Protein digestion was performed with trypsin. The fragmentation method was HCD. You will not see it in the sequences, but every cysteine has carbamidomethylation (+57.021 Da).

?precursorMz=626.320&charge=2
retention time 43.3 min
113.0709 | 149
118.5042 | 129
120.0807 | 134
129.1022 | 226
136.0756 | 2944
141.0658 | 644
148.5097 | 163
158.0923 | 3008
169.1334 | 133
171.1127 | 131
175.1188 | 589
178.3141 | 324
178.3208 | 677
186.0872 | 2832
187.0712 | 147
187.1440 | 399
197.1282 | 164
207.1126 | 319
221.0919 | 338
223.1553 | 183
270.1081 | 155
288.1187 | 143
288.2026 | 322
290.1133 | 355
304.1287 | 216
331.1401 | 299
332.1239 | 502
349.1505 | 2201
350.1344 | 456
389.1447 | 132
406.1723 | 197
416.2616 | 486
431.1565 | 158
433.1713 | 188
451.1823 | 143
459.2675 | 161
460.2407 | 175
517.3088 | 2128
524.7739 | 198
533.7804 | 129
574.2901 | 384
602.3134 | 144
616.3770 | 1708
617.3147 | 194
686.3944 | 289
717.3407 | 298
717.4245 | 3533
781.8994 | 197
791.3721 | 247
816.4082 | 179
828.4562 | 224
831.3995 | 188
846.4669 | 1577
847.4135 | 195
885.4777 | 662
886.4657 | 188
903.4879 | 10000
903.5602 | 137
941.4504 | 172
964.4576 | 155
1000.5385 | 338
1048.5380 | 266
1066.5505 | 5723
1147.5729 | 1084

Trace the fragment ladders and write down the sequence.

The 2+ precursor ion, m/z 626.320, has neutral mass 1250.625 Da.

y fragments, read from the C-terminus, starting with one water and one proton (19.018):
y1 175.1188: +156.1010 = R
y2 288.2026: +113.0838 = L/I
y3 416.2616: +128.0590 = Q
y4 517.3088: +101.0472 = T
y5 616.3770: +99.0682 = V
y6 717.4245: +101.0475 = T
y7 846.4669: +129.0424 = E
y8 903.4879: +57.0210 = G
y9 1066.5505: +163.0626 = Y
Interval from the last y ion to the full peptide (MH+): 185.08 = a gap that fits A + N, or G + Q (order open)

b series, N-terminal end first, starting from the mass of a proton (1.007):
b2 186.0872: +185.0799 = a gap that fits A + N, or G + Q (order open)
b3 349.1505: +163.0633 = Y
b4 406.1723: +57.0218 = G

That gives {185.0799}YGETVTQLR; these steps do not settle the rest. L stands for leucine or isoleucine, which have the same mass.

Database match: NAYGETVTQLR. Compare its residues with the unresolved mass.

NA weighs 185.080, for the gap of 185.0799.
Calculated mass 1250.626 Da; observed 1250.625 Da.

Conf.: 0.99
Labelled peaks:
- y8, 903.4879
- y9, 1066.5505
- y6, 717.4245
- a2, 158.0923
- Y immonium, 136.0756
- b2, 186.0872
- b3, 349.1505
- y4, 517.3088
- y5, 616.3770
- y7, 846.4669
- y8-H2O, 885.4777
- y1, 175.1188
- b3-NH3, 332.1239
- y3, 416.2616
- int. YGE, 350.1344
- int. YG, 221.0919
- y2, 288.2026
- b3-H2O, 331.1401
- y9-H2O, 1048.5380
- y7-H2O, 828.4562
- y9-H2O²⁺, 524.7739
- b4, 406.1723
- parent-H2O²⁺, 617.3147
- y8-NH3, 886.4657
- int. GET-H2O, 270.1081
- int. GE, 187.0712
- int. GET, 288.1187
- int. YGET, 451.1823
- b4-NH3, 389.1447
- y9²⁺, 533.7804